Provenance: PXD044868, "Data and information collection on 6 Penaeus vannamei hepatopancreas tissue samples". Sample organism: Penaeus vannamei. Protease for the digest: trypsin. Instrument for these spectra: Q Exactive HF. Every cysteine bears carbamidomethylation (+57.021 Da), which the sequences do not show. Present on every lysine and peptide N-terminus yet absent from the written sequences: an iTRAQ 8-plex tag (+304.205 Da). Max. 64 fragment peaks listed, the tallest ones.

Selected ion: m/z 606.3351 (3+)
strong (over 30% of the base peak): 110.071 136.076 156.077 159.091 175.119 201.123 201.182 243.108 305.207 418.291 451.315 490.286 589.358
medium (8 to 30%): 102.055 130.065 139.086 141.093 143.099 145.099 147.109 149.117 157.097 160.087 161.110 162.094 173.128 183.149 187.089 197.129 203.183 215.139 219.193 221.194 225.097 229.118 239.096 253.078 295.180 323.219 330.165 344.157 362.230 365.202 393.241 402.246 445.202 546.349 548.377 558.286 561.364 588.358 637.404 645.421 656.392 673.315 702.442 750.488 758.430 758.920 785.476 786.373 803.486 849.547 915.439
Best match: GQVITVEIDLTTSH
Confidence: high, 99%
PTMs: only the fixed ones
Error: -2.8 ppm
Intensity explained: 37%
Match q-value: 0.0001
Source protein: Chitin-binding type-4 domain-containing protein (C7M84_002278, A0A423TRB7)
Residues: 104-117
Species: Penaeus vannamei
Termini: one end was not made by the enzyme
Stretches of unproven order: E7-I8
Fragment assignments: E immonium at 102.055; H immonium at 110.071; y1 at 156.077; y2-H2O at 225.097; y2 at 243.108; internal TVE at 330.165; y3 at 344.157; b1 at 362.230; y4 at 445.202; b2 at 490.286; y5 at 558.286; a3 at 561.364; b3 at 589.358; y6 at 673.315; b4 at 702.442; b5-H2O at 785.476; b5 at 803.486; y8 at 915.439